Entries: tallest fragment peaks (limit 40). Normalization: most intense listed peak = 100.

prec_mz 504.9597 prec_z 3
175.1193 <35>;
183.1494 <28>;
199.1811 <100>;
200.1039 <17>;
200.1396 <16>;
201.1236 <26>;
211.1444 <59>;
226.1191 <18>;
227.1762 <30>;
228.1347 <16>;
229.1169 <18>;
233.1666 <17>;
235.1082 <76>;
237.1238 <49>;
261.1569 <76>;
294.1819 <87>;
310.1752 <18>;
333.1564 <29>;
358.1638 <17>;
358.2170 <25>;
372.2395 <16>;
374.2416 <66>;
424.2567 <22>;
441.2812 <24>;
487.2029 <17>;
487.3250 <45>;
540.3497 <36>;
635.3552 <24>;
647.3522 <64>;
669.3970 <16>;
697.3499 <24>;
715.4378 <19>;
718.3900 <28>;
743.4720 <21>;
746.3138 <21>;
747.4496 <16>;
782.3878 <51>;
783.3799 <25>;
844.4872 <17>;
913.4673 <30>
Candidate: KLAQVEEDLILNK
Confidence: 99%
Elemental formula: C67H117N17O22 | Calculated mass: 1511.8559 Da | Mass error: +0.9 ppm | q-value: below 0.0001 | Protein's organism: Bombyx mori | Neutral mass: 1511.857 Da
Marked peaks: 261.1569 -> y2; 358.1638 -> internal VEE; 374.2416 -> y3; 424.2567 -> b4-NH3; 441.2812 -> b4; 487.2029 -> internal EEDL; 487.3250 -> y4; 540.3497 -> b5; 669.3970 -> b6; 715.4378 -> y6; 844.4872 -> y7; 913.4673 -> b8

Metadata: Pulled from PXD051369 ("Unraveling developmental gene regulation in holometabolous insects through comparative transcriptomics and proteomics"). The sample was prepared from Bombyx mori. Conditions of this sample: material: whole animal; time: pupa, day 3 post-pupation; stage: pupa. Protein cleavage by trypsin. Instrument = Orbitrap Exploris 480; fragmentation = HCD.